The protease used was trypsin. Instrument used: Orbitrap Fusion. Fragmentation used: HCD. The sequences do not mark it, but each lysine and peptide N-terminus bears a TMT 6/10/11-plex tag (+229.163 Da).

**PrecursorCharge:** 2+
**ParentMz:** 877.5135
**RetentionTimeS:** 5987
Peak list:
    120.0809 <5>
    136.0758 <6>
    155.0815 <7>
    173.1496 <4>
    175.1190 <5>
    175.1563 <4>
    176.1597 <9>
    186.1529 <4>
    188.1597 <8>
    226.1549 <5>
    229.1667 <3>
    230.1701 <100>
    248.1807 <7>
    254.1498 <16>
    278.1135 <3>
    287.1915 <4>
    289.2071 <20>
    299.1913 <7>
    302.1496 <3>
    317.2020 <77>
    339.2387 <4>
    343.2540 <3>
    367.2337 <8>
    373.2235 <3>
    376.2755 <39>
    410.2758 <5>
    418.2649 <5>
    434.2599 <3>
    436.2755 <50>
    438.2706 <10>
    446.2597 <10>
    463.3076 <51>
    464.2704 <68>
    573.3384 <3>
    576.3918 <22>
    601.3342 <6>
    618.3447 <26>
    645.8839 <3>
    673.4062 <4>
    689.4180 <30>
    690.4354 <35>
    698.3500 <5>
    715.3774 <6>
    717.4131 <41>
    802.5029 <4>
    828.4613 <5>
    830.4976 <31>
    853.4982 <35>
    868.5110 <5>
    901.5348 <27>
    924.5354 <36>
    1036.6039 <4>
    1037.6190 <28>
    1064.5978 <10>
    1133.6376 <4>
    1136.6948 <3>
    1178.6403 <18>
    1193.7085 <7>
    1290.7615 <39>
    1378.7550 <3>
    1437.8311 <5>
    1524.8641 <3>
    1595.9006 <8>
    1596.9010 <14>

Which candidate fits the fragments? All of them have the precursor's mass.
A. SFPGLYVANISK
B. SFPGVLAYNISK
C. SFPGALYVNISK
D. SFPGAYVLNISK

SFPGVLAYNISK, choice B. Tally of matched b and y ions: 15 for A, 21 for B, 15 for C and 15 for D.

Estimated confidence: very strong
What each peak is:
mz,ion
376.2755,y1
463.3076,y2
576.3918,y3
690.4354,y4
853.4982,y5
924.5354,y6
1037.6190,y7
1136.6948,y8
1193.7085,y9
1290.7615,y10
645.8839,y10²⁺
1437.8311,y11
317.2020,b1
464.2704,b2
618.3447,b4
717.4131,b5
830.4976,b6
901.5348,b7
1064.5978,b8
1178.6403,b9
1378.7550,b11
673.4062,y4-NH3
446.2597,b2-H2O
289.2071,a1
436.2755,a2
689.4180,a5
802.5029,a6
1036.6039,a8
868.5110,precursor-H2O²⁺
155.0815,internal-PG
254.1498,internal-PGV
278.1135,internal-YN
302.1496,internal-FPG
367.2337,internal-PGVL
438.2706,internal-PGVLA
601.3342,internal-PGVLAY
120.0809,imm. F
136.0758,imm. Y
230.1701,whole tag